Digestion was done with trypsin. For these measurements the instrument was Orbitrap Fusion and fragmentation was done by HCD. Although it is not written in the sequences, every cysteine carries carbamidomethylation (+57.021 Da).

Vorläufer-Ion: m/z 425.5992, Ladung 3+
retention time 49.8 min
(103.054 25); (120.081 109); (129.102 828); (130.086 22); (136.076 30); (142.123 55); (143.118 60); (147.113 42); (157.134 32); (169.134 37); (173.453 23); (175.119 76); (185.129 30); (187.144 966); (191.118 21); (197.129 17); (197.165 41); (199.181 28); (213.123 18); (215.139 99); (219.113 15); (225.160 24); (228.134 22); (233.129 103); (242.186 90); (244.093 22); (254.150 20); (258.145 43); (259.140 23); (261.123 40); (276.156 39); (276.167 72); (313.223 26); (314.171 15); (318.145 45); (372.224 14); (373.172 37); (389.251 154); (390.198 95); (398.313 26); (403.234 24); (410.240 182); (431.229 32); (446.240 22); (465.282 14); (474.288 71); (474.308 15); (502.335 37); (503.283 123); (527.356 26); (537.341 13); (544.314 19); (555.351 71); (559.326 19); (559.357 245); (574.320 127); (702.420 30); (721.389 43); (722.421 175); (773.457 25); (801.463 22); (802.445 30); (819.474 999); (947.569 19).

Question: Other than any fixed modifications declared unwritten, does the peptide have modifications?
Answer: No modification to report.

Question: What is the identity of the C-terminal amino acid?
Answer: Arginine, symbol R.

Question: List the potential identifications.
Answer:
- TILKPYGLLTR (0.99)

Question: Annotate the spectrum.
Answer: y1 = 175.119 | y2 = 276.167 | y3 = 389.251 | y4 = 502.335 | y5 = 559.357 | y6 = 722.421 | y7 = 819.474 | y7^2+ = 410.240 | y8 = 947.569 | y8^2+ = 474.288 | b2 = 215.139 | b7 = 773.457 | y2-NH3 = 259.140 | y3-NH3 = 372.224 | y7-H2O = 801.463 | y7-NH3 = 802.445 | y8-H2O^2+ = 465.282 | b2-H2O = 197.129 | a2 = 187.144 | internal PY-CO = 233.129 | internal LK = 242.186 | internal PY = 261.123 | internal PYG = 318.145 | internal PYGL = 431.229 | internal KPYG = 446.240 | internal PYGLL = 544.314 | immonium Y = 136.076

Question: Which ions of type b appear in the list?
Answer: b2 and b7.